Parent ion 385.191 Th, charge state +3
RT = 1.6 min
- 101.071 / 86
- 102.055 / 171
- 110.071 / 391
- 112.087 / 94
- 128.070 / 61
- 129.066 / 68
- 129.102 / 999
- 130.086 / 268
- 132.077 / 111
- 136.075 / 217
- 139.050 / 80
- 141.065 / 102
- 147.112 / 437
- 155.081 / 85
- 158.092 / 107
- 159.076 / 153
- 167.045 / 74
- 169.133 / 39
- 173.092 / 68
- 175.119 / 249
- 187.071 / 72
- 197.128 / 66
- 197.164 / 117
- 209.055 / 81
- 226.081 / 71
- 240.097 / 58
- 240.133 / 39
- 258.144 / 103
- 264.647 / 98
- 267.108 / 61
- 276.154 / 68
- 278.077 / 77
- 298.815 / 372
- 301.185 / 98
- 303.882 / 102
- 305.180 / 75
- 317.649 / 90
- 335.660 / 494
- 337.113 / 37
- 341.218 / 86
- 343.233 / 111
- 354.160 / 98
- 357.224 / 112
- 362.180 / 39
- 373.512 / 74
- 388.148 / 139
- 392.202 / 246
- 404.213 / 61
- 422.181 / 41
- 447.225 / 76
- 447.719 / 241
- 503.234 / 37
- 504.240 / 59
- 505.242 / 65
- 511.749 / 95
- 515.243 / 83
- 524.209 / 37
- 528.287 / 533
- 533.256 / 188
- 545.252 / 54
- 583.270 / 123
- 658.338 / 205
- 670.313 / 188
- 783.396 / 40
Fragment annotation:
- y1-H2O, 129.102
- y5(2+), 335.660
- y1, 147.112
- immonium H, 110.071
- y1-NH3, 130.086
- y6(2+), 392.202
- y7-NH3(2+), 447.719
- y4, 533.256
- y5, 670.313
- immonium E, 102.055
- y2-H2O, 258.144
- y8-NH3(2+), 511.749
- immonium Q, 101.071
- y4-H2O, 515.243
- y7-H2O(2+), 447.225
- b2-NH3, 226.081
- y2, 276.154
- y3, 404.213
- y6, 783.396
- HEQE internal, 524.209
Sequence: NQQIHEQEK
Probability correct: 99%
Modifications: none
Matched intensity: 48%
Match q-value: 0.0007

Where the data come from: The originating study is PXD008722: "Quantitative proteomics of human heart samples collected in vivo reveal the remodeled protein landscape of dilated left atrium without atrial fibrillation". This sample is of Homo sapiens origin. Recorded for this sample: material: right atrium biopsy; clinical group: mitral valve regurgitation; fraction: 2. The peptides come from proteins digested with trypsin. Instrument used: Q Exactive. Fragmentation used: HCD.